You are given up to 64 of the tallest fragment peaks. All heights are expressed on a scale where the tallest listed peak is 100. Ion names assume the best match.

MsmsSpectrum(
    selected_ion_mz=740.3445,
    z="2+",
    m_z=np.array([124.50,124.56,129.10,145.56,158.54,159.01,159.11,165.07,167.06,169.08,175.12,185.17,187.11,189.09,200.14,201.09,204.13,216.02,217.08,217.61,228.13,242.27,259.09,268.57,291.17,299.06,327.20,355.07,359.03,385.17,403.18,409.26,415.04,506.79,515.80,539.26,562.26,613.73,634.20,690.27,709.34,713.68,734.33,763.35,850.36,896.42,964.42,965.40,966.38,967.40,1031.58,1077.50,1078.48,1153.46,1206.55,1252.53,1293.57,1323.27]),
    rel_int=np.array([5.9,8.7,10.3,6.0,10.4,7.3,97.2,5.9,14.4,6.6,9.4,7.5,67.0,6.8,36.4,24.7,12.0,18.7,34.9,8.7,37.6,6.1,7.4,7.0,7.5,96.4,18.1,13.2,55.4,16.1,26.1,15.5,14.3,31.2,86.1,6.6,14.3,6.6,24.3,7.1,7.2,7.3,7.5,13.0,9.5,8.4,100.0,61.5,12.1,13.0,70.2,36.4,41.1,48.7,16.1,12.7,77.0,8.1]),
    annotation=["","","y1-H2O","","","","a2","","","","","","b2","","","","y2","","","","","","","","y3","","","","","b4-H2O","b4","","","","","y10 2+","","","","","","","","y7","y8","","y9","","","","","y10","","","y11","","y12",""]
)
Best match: SVSEINSDDELSGK (high, 99%)
Mods: none
Theoretical neutral mass: 1478.6736 Da
Mass error: +0.5 ppm
Intensity explained: 34%
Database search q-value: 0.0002
Organism: Homo sapiens
Neutral mass: 1478.674 Da
Order taken from the database: S1-V2, D8-L11, G13-K14

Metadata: Organism: Homo sapiens. Experimental condition: strain: HCT116; material: cells; treatment: DSP crosslinking; extract: immunoprecipitation, on-bead tryptic digest. Digestion: trypsin. Acquisition was done on Q Exactive Plus. Multiply charged fragments may be listed at their singly charged m/z, since the data were charge-deconvoluted.